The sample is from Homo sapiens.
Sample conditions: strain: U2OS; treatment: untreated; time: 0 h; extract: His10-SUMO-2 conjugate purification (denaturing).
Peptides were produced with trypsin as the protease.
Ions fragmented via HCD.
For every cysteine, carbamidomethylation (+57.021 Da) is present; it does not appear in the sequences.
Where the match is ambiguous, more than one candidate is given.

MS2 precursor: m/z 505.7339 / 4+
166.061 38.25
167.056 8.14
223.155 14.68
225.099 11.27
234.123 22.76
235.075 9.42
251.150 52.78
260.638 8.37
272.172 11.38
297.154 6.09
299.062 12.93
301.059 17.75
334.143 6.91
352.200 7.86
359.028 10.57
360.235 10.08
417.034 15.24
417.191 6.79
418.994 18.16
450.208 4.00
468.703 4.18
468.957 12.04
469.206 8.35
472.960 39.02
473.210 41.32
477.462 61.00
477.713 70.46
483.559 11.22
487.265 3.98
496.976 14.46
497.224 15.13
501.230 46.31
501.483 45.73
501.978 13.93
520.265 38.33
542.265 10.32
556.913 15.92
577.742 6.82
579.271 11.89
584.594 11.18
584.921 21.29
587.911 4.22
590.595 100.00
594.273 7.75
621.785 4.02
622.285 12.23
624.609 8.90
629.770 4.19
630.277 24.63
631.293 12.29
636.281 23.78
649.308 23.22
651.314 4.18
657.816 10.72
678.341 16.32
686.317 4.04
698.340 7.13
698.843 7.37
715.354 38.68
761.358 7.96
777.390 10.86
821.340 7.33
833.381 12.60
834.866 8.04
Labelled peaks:
* 223.16 = a2
* 251.15 = b2
* 260.64 = y4++
* 352.20 = b3
* 360.24 = y3
* 469.21 = y7++
* 477.46 = y15++++
* 477.71 = y15++++ iso1
* 501.23 = p-H2O++++
* 501.48 = p-NH3++++
* 520.27 = y4
* 542.27 = b9++
* 556.91 = y13+++
* 590.60 = y14+++
* 622.29 = b10++
* 631.29 = y5-H2O
* 636.28 = y15+++
* 649.31 = y5
* 686.32 = b11++
* 834.87 = y13++
ID: IHTGERPYECQECGRK (0.99)
Modified residues: only the fixed ones | Molecular formula: C82H130N28O28S2 | Theoretical neutral mass: 2018.9051 Da | Precursor error: +0.7 ppm | Backbone bonds with an ion: 8 of 15 | Protein: Zinc finger protein 337 (ZNF337, Q9Y3M9) | Protein positions: 706-721 | Organism: Homo sapiens | Stretches of unproven order: G4-E9, G14-K16